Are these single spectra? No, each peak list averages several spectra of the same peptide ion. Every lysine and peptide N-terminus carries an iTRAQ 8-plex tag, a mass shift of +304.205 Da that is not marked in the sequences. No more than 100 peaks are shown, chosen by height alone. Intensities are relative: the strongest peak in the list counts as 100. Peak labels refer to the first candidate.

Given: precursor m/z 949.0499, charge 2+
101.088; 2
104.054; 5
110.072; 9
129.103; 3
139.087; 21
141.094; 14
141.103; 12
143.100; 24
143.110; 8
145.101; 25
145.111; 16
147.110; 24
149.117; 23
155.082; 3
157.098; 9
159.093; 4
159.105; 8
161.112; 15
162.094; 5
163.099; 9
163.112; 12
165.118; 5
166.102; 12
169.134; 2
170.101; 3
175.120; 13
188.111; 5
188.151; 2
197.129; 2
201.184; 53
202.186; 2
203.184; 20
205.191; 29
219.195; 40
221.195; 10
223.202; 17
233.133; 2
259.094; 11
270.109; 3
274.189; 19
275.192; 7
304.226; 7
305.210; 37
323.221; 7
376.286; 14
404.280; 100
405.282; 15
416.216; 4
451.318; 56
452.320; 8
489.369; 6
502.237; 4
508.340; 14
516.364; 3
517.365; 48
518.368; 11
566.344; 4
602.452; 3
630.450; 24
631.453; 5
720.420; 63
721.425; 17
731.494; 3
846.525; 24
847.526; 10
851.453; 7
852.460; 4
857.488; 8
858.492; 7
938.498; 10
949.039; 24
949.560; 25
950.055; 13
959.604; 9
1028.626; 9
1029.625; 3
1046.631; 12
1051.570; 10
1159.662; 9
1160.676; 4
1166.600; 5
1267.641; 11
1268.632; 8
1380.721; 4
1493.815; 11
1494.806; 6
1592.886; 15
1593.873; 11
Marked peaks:
m/z 451.318: y_1
m/z 566.344: y_2
m/z 720.420: y_4
m/z 851.453: y_5
m/z 938.498: y_6
m/z 1051.570: y_7
m/z 1166.600: y_8
m/z 1267.641: y_9
m/z 1380.721: y_10
m/z 1493.815: y_11
m/z 404.280: b_1
m/z 517.365: b_2
m/z 630.450: b_3
m/z 731.494: b_4
m/z 846.525: b_5
m/z 959.604: b_6
m/z 1046.631: b_7
m/z 1028.626: b_7-H2O
m/z 1159.662: b_8-H2O
m/z 376.286: a_1
m/z 489.369: a_2
m/z 602.452: a_3
m/z 949.039: p^2
m/z 155.082: int PG
m/z 270.109: int PGD
m/z 104.054: imm. M
m/z 305.210: cleaved tag
m/z 405.282: b_1 13C
m/z 452.320: y_1 13C
m/z 518.368: b_2 13C
m/z 631.453: b_3 13C
m/z 721.425: y_4 13C
m/z 847.526: b_5 13C
m/z 852.460: y_5 13C
m/z 1029.625: b_7-H2O 13C
m/z 1160.676: b_8-H2O 13C
m/z 1268.632: y_9 13C
m/z 1494.806: y_11 13C
Peptide call: VLITDLSMPGDK - very high, 99%
Chemical formula: C70[13C]14H145N19[15N]2O25S
Calculated mass: 1896.0852 Da
Share of listed intensity explained: 50%
Bond coverage: 10 of 11
Protein match: Transcriptional regulatory protein RcsB (rcsB, P0DMC7)
Position in protein: 52-63
Taxon: Escherichia coli

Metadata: Sample from Escherichia coli. Fragmentation was carried out by HCD.